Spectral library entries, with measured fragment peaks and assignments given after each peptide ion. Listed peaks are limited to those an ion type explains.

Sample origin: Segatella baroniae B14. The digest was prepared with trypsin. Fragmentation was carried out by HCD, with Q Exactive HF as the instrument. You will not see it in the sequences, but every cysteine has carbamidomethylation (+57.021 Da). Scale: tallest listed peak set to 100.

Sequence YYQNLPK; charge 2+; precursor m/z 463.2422
70.07 ... 4 [Imm-P]
84.04 ... 3 [Imm-Q-NH3]
84.08 ... 5 [Imm-K-NH3]
86.10 ... 7 [Imm-L/I]
101.07 ... 4 [Imm-Q]
129.10 ... 5 [y1-H2O]
130.09 ... 3 [y1-NH3]
136.08 ... 100 [Imm-Y]
147.11 ... 5 [y1]
226.15 ... 4 [y2-H2O]
243.11 ... 6 [internal QN]
244.17 ... 20 [y2]
292.13 ... 5 [internal YQ]
299.14 ... 22 [a2]
327.13 ... 2 [b2]
356.19 ... 4 [internal QNL]
357.25 ... 3 [y3]
406.17 ... 5 [internal YQN]
471.29 ... 3 [y4]
519.26 ... 1 [internal YQNL]
582.33 ... 6 [y5-NH3]
599.35 ... 7 [y5]
762.41 ... 6 [y6]
Probability: 0.99

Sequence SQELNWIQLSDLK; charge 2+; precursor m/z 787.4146
129.10 ... 11 [y1-H2O]
130.09 ... 8 [y1-NH3]
147.11 ... 17 [y1]
159.09 ... 6 [Imm-W]
188.10 ... 6 [a2]
199.07 ... 14 [b2-NH3]
216.10 ... 100 [b2]
242.15 ... 6 [internal IQ]
258.11 ... 6 [internal QE]
260.20 ... 28 [y2]
301.13 ... 12 [internal NW]
316.15 ... 4 [internal LSD]
327.13 ... 4 [b3-H2O]
328.11 ... 19 [b3-NH3]
339.17 ... 5 [internal ELN-H2O]
345.14 ... 75 [b3]
357.17 ... 6 [internal ELN]
375.22 ... 14 [y3]
414.21 ... 14 [internal LNW]
428.23 ... 4 [internal WIQ]
440.21 ... 5 [b4-H2O]
441.20 ... 8 [b4-NH3]
444.21 ... 8 [internal QLSD]
458.23 ... 14 [b4]
462.26 ... 40 [y4]
542.27 ... 4 [internal NWIQ]
554.25 ... 4 [b5-H2O]
555.24 ... 12 [b5-NH3]
572.27 ... 5 [b5]
575.34 ... 39 [y5]
685.39 ... 16 [y6-H2O]
686.38 ... 24 [y6-NH3]
703.40 ... 58 [y6]
758.34 ... 12 [b6]
778.90 ... 9 [p-NH3++]
816.48 ... 86 [y7]
854.40 ... 9 [b7-NH3]
1002.56 ... 66 [y8]
1099.57 ... 10 [y9-NH3]
1116.60 ... 92 [y9]
1212.66 ... 5 [y10-NH3]
1229.69 ... 47 [y10]
1340.71 ... 8 [y11-H2O]
1358.73 ... 48 [y11]
Probability: 0.99